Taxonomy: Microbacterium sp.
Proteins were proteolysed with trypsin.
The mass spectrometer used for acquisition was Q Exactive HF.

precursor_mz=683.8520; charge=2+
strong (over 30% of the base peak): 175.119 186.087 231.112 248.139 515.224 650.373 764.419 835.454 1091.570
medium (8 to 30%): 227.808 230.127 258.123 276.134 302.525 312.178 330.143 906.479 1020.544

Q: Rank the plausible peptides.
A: QFANAANPQIHR (99%)

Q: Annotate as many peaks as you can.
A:
m/z 175.119: y1
m/z 186.087: int(AN)
m/z 248.139: a2
m/z 258.123: b2-18
m/z 276.134: b2
m/z 312.178: y2
m/z 330.143: b3-17
m/z 515.224: b5-17
m/z 650.373: y5
m/z 764.419: y6
m/z 835.454: y7
m/z 1091.570: y10

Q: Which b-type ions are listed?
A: b2.

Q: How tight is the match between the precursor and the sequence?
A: Against the calculated m/z of 683.8524, the error is -0.5 ppm.